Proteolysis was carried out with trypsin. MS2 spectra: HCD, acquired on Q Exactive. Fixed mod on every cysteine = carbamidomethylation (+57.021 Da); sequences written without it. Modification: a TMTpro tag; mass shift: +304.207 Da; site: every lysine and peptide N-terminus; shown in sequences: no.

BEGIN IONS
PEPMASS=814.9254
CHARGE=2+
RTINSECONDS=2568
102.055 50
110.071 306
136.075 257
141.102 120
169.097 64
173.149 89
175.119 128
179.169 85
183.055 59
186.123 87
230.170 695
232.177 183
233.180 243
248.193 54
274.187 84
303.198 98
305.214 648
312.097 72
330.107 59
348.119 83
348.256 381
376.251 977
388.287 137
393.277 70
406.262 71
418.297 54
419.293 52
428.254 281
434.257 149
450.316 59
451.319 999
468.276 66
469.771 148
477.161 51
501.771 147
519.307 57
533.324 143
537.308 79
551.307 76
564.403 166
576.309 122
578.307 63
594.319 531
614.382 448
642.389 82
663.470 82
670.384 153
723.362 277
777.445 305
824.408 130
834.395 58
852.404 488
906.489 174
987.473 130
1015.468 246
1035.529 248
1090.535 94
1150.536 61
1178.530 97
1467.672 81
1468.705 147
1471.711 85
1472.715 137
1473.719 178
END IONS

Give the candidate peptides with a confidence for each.
AW(+31.99)EEYYK
Probability correct: 0.90

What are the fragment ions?
451.319 y1, 376.251 b1, 305.214 whole tag, 594.319 b2, 852.404 b4, 614.382 y2, 348.256 a1, 777.445 y3, 723.362 b3, 136.075 imm(Y), 1035.529 y5, 1015.468 b5, 906.489 y4, 824.408 a4, 987.473 a5, 576.309 b2-H2O, 1178.530 b6, 348.119 int(W(+31.99)E), 1150.536 a6, 330.107 int(W(+31.99)E-H2O), 834.395 b4-H2O, 477.161 int(W(+31.99)EE), 102.055 imm(E)

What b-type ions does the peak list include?
b1, b2, b3, b4, b5 and b6.